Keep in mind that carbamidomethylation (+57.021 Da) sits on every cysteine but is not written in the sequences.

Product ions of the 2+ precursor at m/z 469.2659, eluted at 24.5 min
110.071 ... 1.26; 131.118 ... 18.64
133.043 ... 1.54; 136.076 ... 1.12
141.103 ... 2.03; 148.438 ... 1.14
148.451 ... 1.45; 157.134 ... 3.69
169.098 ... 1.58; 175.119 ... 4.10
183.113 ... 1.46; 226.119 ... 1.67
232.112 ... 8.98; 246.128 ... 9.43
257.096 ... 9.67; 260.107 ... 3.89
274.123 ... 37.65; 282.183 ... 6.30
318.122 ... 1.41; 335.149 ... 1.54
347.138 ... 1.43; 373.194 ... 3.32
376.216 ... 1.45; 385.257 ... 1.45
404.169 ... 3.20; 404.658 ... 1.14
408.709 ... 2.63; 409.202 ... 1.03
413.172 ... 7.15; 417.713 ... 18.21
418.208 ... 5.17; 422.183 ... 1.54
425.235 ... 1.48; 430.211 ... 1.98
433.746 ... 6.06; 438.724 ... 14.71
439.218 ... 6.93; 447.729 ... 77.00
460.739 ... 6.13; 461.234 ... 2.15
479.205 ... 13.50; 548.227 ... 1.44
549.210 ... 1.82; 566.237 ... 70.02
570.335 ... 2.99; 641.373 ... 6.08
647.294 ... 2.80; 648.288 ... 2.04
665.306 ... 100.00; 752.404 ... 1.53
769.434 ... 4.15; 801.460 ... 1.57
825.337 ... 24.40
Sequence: APQAGQPLR, probable, 90%
PTMs: none; Intensity explained: 6%; Neutral mass: 936.517 Da; Order taken from the database: G5-Q6, P7-L8
Labelled peaks:
141.103	a2
169.098	b2
175.119	y1
385.257	y3
425.235	y8-NH3 2+
433.746	y8 2+
570.335	y5
641.373	y6
752.404	y7-NH3
769.434	y7
Probable co-eluting peptide: LCVSGSCR [z=2] - b2 274.123, y2 335.149, b3 373.194, y3 422.183, y4 479.205, y5 566.237, y6 665.306, y7 825.337

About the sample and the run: Digest: trypsin. Mass spectrometer: Orbitrap Fusion Lumos. Fragmentation method: HCD.